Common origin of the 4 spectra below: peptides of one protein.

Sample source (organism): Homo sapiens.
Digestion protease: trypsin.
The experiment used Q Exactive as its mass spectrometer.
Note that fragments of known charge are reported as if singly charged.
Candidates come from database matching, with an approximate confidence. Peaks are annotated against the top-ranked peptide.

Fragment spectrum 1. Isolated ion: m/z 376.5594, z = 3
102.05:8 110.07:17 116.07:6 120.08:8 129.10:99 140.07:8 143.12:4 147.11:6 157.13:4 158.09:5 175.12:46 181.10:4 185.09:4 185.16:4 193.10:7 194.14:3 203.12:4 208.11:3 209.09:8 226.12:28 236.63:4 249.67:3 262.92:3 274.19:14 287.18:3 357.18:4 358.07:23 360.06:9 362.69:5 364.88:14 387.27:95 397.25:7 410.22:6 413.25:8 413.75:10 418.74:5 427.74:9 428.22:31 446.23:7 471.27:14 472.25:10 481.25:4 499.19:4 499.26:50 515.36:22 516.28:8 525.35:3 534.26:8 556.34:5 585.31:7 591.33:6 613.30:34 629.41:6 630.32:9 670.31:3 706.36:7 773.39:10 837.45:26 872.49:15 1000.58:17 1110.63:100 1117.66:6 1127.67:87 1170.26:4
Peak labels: 102.05: a1+; 158.09: y1-NH3+; 175.12: y1+; 194.14: y3++; 249.67: y4-NH3++; 274.19: y2+; 357.18: b3+; 362.69: b7-NH3++; 387.27: y3+; 410.22: b4-H2O+; 413.25: y8-NH3++; 418.74: b8-H2O++; 427.74: b8++; 428.22: b4+; 471.27: a5+; 481.25: b5-H2O+; 499.26: b5+; 515.36: y4+; 585.31: a6+; 613.30: b6+; 629.41: y5+; 837.45: b8-NH3+; 1127.67: precursor+
Candidate: ERAAANKLVR - 99%

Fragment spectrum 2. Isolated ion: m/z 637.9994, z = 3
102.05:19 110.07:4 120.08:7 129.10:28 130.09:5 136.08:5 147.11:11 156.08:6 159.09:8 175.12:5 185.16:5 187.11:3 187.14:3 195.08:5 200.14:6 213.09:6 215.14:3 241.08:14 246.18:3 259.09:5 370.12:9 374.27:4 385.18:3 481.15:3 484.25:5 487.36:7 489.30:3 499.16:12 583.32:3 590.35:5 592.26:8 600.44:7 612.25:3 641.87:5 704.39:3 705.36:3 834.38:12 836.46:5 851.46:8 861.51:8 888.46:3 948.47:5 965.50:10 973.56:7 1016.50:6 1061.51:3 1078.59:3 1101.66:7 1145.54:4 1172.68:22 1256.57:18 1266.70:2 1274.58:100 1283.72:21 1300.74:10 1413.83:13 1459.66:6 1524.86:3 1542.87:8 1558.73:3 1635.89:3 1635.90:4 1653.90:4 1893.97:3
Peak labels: 102.05: imm. E; 129.10: y1-H2O+; 130.09: y1-NH3+; 147.11: y1+; 213.09: a2+; 241.08: b2+; 246.18: y2+; 370.12: b3+; 374.27: y3+; 481.15: b4-H2O+; 487.36: y4+; 499.16: b4+; 592.26: b10++; 600.44: y5+; 612.25: b5+; 641.87: y11-H2O++; 836.46: y14++; 973.56: y8+; 1101.66: y9+; 1172.68: y10+; 1283.72: y11-NH3+; 1300.74: y11+; 1413.83: y12+; 1524.86: y13-H2O+; 1542.87: y13+; 1653.90: y14-H2O+
Candidate: (-17.03)-QEEELQAKDEELLKVK - 99%

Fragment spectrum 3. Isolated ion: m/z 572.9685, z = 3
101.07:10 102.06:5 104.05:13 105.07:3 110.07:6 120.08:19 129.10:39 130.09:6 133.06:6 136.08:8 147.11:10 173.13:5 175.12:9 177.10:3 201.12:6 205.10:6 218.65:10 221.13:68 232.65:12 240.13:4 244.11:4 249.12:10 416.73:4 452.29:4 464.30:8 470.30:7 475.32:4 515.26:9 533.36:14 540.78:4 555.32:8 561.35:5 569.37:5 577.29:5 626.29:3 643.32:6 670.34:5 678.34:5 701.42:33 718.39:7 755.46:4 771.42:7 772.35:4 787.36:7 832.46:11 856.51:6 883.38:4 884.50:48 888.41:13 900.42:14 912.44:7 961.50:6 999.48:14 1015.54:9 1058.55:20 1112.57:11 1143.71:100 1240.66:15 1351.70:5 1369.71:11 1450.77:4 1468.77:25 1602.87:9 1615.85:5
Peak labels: 101.07: imm. Q; 102.06: imm. E; 110.07: imm. H; 120.08: imm. F; 129.10: y1-H2O+; 130.09: y1-NH3+; 147.11: y1+; 177.10: y3-H2O++; 221.13: a2+; 249.12: b2+; 470.30: int(VEKL); 515.26: y5+; 626.29: y6-NH3+; 643.32: y6+; 883.38: y8-NH3+; 900.42: y8+; 999.48: y9+; 1112.57: y10+; 1240.66: y11+; 1351.70: y12-H2O+; 1369.71: y12+; 1450.77: y13-H2O+; 1468.77: y13+; 1615.85: y14+
Candidate: TFVEKLVQEQGSHSK - 99%

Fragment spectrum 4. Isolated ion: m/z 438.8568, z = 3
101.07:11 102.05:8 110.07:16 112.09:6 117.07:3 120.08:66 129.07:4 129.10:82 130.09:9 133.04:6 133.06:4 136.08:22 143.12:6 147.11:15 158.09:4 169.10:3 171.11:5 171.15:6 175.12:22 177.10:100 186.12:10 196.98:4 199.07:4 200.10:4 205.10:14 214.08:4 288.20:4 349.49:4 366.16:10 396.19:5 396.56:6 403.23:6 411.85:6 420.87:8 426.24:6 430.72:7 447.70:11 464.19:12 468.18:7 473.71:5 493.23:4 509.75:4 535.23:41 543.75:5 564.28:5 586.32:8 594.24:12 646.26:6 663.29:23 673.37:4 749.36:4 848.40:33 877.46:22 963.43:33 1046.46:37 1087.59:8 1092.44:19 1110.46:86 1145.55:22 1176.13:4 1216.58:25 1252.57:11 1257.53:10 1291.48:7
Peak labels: 101.07: imm. Q; 102.05: imm. E; 112.09: imm. R-NH3; 120.08: imm. F; 133.04: imm. C(cam); 158.09: y1-NH3+; 175.12: y1+; 177.10: a2+; 186.12: int(GK); 200.10: int(QA); 205.10: b2+; 396.19: y6++; 464.19: y3+; 535.23: y4+; 646.26: y5-NH3+; 663.29: y5+; 848.40: y7+; 963.43: y8+; 1046.46: y9-CH4SO+; 1092.44: y9-H2O+; 1110.46: y9+; 1257.53: y10+
Candidate: GFM(+15.99)DGKQAC(+57.02)ER - 99%

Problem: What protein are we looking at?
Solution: Myosin-10 (MYH10, P35580).